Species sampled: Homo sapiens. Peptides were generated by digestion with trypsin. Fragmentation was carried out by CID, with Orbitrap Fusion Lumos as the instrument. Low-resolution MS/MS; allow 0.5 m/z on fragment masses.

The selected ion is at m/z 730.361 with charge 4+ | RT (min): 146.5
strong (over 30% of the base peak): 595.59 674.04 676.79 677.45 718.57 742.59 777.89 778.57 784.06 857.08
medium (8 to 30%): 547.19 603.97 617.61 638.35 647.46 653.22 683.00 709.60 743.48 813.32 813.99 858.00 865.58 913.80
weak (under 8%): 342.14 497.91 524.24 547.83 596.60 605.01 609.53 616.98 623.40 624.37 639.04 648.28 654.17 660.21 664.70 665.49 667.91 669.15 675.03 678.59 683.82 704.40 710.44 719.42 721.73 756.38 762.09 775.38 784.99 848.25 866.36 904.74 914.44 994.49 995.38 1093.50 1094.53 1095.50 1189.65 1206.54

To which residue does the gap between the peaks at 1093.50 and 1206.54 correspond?
Measured gap 113.04 versus residue mass 113.08: a match to leucine or isoleucine (L/I).

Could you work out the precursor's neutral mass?
A neutral mass of 2917.415 Da follows from (m/z − 1.00728) × 4.

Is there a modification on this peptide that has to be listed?
Yes, the peptide has a TMT 6/10/11-plex tag on K24.

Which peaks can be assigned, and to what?
1189.65 y8; 595.59 y8^2+; 676.79 y9^2+; 742.59 y10^2+; 777.89 y11^2+; 813.32 y12^2+; 857.08 y13^2+; 653.22 b6; 994.49 b9; 497.91 b9^2+; 1093.50 b10; 1206.54 b11; 603.97 b11^2+; 647.46 b12^2+; 683.00 b13^2+; 718.57 b14^2+; 784.06 b15^2+; 865.58 b16^2+; 638.35 b12-H2O^2+; 674.04 b13-H2O^2+; 709.60 b14-H2O^2+; 547.19 b10^2+ or y7^2+; 913.80 y14^2+ or b17^2+; 654.17 b6 isotope; 995.38 b9 isotope

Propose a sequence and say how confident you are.
1. HGEEVTPEDVLSAAMYPDVFAHFK[TMT6plex] (confidence 99%)

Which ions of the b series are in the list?
b6, b9, b10, b11, b12, b13, b14, b15 and b16.

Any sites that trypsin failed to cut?
Missed cleavages: none.

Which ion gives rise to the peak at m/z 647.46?
The ion b12^2+ gives the peak at m/z 647.46; it corresponds to the first 12 residues (HGEEVTPEDVLS), charge 2+.